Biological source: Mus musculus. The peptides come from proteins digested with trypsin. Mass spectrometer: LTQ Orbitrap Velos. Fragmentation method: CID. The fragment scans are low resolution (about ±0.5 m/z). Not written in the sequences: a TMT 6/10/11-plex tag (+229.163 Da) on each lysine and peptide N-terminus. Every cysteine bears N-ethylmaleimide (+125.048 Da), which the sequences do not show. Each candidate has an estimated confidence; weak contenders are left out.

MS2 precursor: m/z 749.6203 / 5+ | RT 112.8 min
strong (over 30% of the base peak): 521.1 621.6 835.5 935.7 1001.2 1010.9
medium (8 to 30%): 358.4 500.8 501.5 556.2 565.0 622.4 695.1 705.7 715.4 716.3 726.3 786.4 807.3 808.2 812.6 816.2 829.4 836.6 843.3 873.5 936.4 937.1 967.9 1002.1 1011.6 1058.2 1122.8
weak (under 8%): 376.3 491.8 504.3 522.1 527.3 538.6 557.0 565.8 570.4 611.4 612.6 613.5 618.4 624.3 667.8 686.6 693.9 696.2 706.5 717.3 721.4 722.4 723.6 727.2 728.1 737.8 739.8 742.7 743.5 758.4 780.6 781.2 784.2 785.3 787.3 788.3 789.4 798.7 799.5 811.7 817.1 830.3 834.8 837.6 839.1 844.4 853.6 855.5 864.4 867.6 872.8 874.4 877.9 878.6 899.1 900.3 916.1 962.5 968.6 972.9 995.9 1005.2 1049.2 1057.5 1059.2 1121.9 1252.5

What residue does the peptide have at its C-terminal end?
Lysine, symbol K.

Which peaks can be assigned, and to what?
y4^2 or y1-H2O at 358.4, y1 at 376.3, y6^2 at 500.8, y2 at 504.3, b5^2 at 521.1, y7^2 at 565.0, b3 at 570.4, y3 at 618.4, y8^2 at 621.6, y9^2 at 695.1, y4 at 715.4, y4+i at 716.3, b12^2 at 812.6, y11^2 at 816.2, b14^2 at 935.7, b22^3 at 967.9, b15^2 at 1001.2, b23^3 at 1010.9

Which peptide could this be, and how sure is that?
NLILKPGGSLDGMDMLQNFLQREPNQK [near certain]

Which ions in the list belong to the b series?
b3, b5, b12, b14, b15, b22 and b23.

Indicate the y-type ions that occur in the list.
y1, y2, y3, y4, y6, y7, y8, y9 and y11.

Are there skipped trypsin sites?
1, after R22.

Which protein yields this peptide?
Neurolysin, mitochondrial (Nln, Q91YP2), residues 667 to 693.